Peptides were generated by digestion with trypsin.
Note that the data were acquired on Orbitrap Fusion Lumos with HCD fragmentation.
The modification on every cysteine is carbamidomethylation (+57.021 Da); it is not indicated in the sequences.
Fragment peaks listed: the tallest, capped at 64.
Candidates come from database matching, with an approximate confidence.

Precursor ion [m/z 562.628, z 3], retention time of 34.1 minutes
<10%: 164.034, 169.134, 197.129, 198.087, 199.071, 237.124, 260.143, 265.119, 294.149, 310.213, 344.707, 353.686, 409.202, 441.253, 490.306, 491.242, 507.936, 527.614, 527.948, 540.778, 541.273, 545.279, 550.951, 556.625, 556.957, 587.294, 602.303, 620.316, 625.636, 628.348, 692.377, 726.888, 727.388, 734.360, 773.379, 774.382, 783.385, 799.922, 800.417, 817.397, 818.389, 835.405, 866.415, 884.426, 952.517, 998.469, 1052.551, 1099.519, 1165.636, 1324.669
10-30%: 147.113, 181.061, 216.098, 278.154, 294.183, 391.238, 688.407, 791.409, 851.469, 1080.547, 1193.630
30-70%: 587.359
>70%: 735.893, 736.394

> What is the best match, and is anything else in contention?
* SQSQRFTYTPVLMK	0.99

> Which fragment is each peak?
736.39 -> y12++ iso1 | 735.89 -> y12++ | 587.36 -> y5 | 216.10 -> b2 | 278.15 -> y2 | 688.41 -> y6 | 791.41 -> y13-NH3++ | 851.47 -> y7 | 391.24 -> y3 | 147.11 -> y1 | 294.18 -> y5++ | 692.38 -> y11++ | 310.21 -> internal PVL | 727.39 -> y12-H2O++ iso1 | 835.41 -> b7 | 726.89 -> y12-H2O++ | 199.07 -> b2-NH3 | 998.47 -> b8 | 197.13 -> internal PV | 556.96 -> p-NH3+++ | 952.52 -> y8 | 169.13 -> internal PV-CO | 587.29 -> b5 | 265.12 -> internal TY | 490.31 -> y4 | 409.20 -> b7-H2O++ | 628.35 -> y10++ | 817.40 -> b7-H2O | 800.42 -> y13++ iso1 | 260.14 -> y2-H2O | 344.71 -> y6++ | 237.12 -> internal TY-CO | 198.09 -> b2-H2O | 441.25 -> internal PVLM | 556.63 -> p-H2O+++ | 1099.52 -> b9 | 294.15 -> b5++ | 799.92 -> y13++ | 734.36 -> b6

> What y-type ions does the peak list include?
y1, y2, y3, y4, y5, y6, y7, y8, y10, y11, y12 and y13.

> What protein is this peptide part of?
Nuclear factor of activated T-cells, cytoplasmic 3 (NFATC3, Q12968, Homo sapiens), residues 690 to 703; the same sequence is also encoded elsewhere (other genes: 1).

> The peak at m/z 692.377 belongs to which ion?
m/z 692.377 is due to y11++, that is, the last 11 residues (QRFTYTPVLMK), charge 2+.

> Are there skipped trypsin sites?
Yes, 1; the enzyme did not cut after R5.